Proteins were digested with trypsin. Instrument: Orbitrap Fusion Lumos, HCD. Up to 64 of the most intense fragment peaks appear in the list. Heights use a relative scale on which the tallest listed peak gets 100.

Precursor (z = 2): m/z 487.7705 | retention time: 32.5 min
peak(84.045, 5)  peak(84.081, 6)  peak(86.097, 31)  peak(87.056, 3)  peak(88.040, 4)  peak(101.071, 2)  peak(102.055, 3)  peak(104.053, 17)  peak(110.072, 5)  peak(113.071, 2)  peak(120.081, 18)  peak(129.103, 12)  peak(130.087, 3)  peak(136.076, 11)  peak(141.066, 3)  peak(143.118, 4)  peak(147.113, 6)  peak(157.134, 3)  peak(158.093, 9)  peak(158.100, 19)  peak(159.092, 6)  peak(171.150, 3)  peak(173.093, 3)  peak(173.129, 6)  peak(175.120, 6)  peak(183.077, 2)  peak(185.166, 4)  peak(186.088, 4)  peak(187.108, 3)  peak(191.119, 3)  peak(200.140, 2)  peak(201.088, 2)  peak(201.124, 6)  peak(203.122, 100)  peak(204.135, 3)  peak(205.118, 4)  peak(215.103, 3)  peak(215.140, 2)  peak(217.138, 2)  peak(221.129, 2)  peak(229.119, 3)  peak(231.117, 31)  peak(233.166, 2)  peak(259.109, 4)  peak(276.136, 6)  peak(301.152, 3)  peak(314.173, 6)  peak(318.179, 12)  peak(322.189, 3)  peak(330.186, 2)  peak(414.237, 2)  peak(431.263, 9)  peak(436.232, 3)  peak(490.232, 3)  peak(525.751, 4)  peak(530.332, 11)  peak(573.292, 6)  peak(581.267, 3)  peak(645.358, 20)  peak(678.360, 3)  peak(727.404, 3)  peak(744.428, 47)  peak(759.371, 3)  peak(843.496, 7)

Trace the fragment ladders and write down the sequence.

The precursor at m/z 487.7705 with charge 2+ has a neutral mass of 973.526 Da.

The y series is read from the C-terminus and starts from water plus a proton (19.018):
y1 147.113: +128.095 = K
y2 204.135: +57.022 = G
y3 318.179: +114.044 = N
y4 431.263: +113.084 = L/I
y5 530.332: +99.069 = V
y6 645.358: +115.026 = D
y7 744.428: +99.070 = V
y8 843.496: +99.068 = V
What remains between the final y ion and the whole peptide (MH+)? 131.04 = M

From the N-terminus, the b series, with one proton (1.007) as its origin:
b2 231.117: +230.110 = maybe E + T, or M + V; order not shown
b3 330.186: +99.069 = V

Matched peptide: MVVDVLNGK. Calculated mass: 973.527 Da. Telling L from I takes more than these masses.

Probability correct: 99%
Marked peaks:
- imm(K-NH3), 84.08
- imm(L/I), 86.10
- imm(N), 87.06
- imm(D), 88.04
- imm(M), 104.05
- y1-H2O, 129.10
- y1-NH3, 130.09
- y1, 147.11
- y2-NH3, 187.11
- a2, 203.12
- y2, 204.14
- internal-VD, 215.10
- b2, 231.12
- y3-NH3, 301.15
- internal-VVD, 314.17
- y3, 318.18
- b3, 330.19
- y4-NH3, 414.24
- y4, 431.26
- y5, 530.33
- y6, 645.36
- y7-NH3, 727.40
- y7, 744.43
- y8, 843.50